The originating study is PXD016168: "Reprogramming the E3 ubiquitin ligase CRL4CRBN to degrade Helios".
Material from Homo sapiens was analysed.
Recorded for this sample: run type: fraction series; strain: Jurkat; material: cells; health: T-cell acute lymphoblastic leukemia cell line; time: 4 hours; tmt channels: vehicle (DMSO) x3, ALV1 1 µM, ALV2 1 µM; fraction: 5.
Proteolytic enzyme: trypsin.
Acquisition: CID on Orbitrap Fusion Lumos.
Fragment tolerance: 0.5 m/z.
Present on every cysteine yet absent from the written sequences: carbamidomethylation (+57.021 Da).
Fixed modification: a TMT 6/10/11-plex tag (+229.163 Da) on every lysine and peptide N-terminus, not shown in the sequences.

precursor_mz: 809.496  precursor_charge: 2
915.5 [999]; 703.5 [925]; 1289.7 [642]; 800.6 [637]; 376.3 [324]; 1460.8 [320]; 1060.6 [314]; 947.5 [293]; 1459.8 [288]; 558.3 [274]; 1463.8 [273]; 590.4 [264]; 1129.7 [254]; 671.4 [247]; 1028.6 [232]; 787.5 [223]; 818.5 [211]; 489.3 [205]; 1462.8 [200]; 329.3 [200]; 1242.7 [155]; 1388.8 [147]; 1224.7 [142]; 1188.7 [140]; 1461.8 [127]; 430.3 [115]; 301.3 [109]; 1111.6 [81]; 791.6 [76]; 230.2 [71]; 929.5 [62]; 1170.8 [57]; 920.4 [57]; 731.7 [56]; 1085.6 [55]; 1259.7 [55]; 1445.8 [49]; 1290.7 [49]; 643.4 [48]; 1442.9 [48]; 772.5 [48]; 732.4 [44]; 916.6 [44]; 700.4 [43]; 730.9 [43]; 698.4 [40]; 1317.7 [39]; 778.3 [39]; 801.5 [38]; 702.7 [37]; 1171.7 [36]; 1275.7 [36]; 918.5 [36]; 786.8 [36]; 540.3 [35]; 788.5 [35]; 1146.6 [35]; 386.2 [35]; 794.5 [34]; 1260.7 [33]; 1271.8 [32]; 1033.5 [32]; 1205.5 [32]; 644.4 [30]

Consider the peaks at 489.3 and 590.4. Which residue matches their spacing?
Between the peaks lies a gap of 101.1, matching threonine (T), for which the residue mass is 101.0.

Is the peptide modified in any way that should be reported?
No modification to report.

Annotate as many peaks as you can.
y1 at 376.3, y2 at 489.3, y3 at 590.4, y4 at 703.5, y5 at 818.5, y6 at 947.5, y7 at 1060.6, y8 at 1188.7, y9 at 1289.7, b1 at 329.3, b2 at 430.3, b3 at 558.3, b4 at 671.4, b6 at 915.5, b7 at 1028.6, b8 at 1129.7, b9 at 1242.7, y6-H2O at 929.5, y8-H2O at 1170.8, y9-H2O at 1271.8, b3-H2O at 540.3, b8-H2O at 1111.6, b9-H2O at 1224.7, a1 at 301.3, a4 at 643.4, a5 at 772.5, parent-H2O++ at 800.6, b6 13C at 916.6, y9 13C at 1290.7

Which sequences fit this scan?
VTQLEDLTLK 0.99

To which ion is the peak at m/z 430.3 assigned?
The m/z 430.3 peak is b2, meaning the first 2 residues (VT), charge 1+.

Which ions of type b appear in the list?
b1, b2, b3, b4, b6, b7, b8 and b9.

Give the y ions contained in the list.
y1, y2, y3, y4, y5, y6, y7, y8 and y9.